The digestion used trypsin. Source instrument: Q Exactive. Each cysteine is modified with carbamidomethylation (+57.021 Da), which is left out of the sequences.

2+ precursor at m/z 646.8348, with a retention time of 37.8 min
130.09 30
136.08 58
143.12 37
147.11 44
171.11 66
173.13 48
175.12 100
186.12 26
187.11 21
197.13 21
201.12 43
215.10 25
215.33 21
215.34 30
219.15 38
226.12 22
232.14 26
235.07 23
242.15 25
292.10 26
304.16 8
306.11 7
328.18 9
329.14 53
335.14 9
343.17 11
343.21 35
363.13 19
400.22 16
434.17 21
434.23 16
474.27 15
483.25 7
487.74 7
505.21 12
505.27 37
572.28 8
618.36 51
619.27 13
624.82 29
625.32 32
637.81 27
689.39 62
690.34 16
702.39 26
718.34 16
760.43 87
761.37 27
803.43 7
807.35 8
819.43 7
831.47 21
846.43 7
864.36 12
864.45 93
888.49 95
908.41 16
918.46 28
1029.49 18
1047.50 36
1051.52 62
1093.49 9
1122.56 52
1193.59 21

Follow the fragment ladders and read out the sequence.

Taking the precursor at m/z 646.8348 with its charge of 2+, we get a neutral mass of 1291.655 Da.

y series (read from the C-terminus; start 19.018, water plus a proton):
y1 175.12: +156.10 = R
y? 434.23: +259.11 = possibly C(+57.02) + V, or M + Q (order not shown)
y? 505.27: +71.04 = A
y? 618.36: +113.09 = L/I
y? 689.39: +71.03 = A
y? 760.43: +71.04 = A
y? 831.47: +71.04 = A
y? 888.49: +57.02 = G
y? 1051.52: +163.03 = M(+31.99)
y? 1122.56: +71.04 = A
y? 1193.59: +71.03 = A
The gap from the last y ion to the whole peptide (MH+) is 99.07, which corresponds to V

Stepping through the b ions from the N-terminus, beginning from a proton (1.007):
b2 171.11: +170.10 = possibly A + V, or G + L/I (order not shown)
b3 242.15: +71.04 = A

Sequence with mass gaps: VAAM(+31.99)GAAALA[259.11 Da]R. Read L as L or I.

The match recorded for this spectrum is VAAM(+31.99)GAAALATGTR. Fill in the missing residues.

259.11: TGT, 259.117 by calculation
Total: 1291.655 Da calculated, 1291.655 Da from the precursor.

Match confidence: fairly confident
Interpreted peaks:
m/z 175.12: y1+
m/z 888.49: y10+
m/z 760.43: y8+
m/z 171.11: b2+
m/z 1051.52: y11+
m/z 689.39: y7+
m/z 1122.56: y12+
m/z 618.36: y6+
m/z 505.27: y5+
m/z 143.12: a2+
m/z 292.10: internal AM(+31.99)G
m/z 242.15: b3+
m/z 831.47: y9+
m/z 1193.59: y13+
m/z 363.13: internal AAM(+31.99)G
m/z 434.23: y4+
m/z 306.11: internal AAM(+31.99)